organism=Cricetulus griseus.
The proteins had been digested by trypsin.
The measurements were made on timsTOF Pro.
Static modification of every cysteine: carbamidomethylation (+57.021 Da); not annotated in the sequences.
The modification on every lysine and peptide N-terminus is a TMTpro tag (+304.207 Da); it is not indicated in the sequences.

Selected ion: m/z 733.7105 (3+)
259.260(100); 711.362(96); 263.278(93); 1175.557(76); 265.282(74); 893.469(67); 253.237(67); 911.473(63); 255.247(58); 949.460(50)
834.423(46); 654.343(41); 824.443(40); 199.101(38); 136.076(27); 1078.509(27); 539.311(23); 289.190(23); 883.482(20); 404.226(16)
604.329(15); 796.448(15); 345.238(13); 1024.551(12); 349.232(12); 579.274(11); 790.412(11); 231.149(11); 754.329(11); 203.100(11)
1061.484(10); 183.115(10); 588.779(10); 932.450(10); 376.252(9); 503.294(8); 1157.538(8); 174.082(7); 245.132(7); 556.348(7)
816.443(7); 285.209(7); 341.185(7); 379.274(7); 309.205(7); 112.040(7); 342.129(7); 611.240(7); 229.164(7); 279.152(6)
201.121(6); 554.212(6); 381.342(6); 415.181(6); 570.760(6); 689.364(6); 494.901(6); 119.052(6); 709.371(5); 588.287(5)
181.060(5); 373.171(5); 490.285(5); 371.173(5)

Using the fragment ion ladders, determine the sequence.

Taking the precursor at m/z 733.7105 with its charge of 3+, we get a neutral mass of 2198.110 Da.

Start at 19.018 (water plus a proton) and follow the y series from the C-terminus:
y? 404.226: +385.208 = a gap (residues unknown)
y? 503.294: +99.068 = V
y? 834.423: +331.129 = a gap (residues unknown)
y? 949.460: +115.037 = D
y? 1078.509: +129.049 = E
y? 1175.557: +97.048 = P
How far from the last y ion to MH+? 1023.56 = a gap (residues unknown)

The b-ion series, read from the N-terminus, with a start of 1.007 (one proton):
b1 376.252: +375.245 = A with the terminal +304.21
b2 539.311: +163.059 = Y
b3 654.343: +115.032 = D
b4 711.362: +57.019 = G
b5 824.443: +113.081 = L/I
b6 911.473: +87.030 = S
b7 1024.551: +113.078 = L/I

Reading, N- to C-terminus: AYDGLSLPED<331.129>V<385.208> (unresolved stretches are given as masses). Mass does not tell L from I, so L stands for either.

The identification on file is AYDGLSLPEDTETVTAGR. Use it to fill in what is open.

331.129 = TET (calculated 331.138)
385.208 = TAGR (calculated 385.207)
Calculated mass 2198.103 Da; observed 2198.110 Da.

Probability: 0.99
Ions assigned: imm Y at 136.076, int. PED at 342.129, int. DGLS at 373.171, b1 at 376.252, y4 at 404.226, y5 at 503.294, b2 at 539.311, y11-H2O++ at 579.274, y11++ at 588.287, b3 at 654.343, b4 at 711.362, a5 at 796.448, b5 at 824.443, y8 at 834.423, a6 at 883.482, b6-H2O at 893.469, b6 at 911.473, y9-NH3 at 932.450, y9 at 949.460, b7 at 1024.551, y10-NH3 at 1061.484, y10 at 1078.509, y11-H2O at 1157.538, y11 at 1175.557